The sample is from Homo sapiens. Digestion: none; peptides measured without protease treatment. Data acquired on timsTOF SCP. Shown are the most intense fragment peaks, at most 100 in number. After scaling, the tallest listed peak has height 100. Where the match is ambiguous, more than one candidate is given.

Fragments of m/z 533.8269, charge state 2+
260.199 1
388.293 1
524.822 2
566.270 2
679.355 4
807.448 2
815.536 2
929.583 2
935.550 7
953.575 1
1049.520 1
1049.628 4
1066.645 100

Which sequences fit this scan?
1. HNSNIIKKL: 99%

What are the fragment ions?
[(1066.645, "parent+"), (935.550, "b8+"), (679.355, "b6+"), (807.448, "b7+"), (566.270, "b5+"), (815.536, "y7+"), (524.822, "parent-H2O++"), (929.583, "y8+"), (388.293, "y3+"), (260.199, "y2+")]

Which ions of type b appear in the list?
b5, b6, b7 and b8.

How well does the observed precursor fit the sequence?
theoretical_mz=533.8220; error=+9.2 ppm.

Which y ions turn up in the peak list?
y2, y3, y7 and y8.

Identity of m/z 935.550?
Peak at m/z 935.550, assigned b8+: the first 8 residues (HNSNIIKK), charge 1+.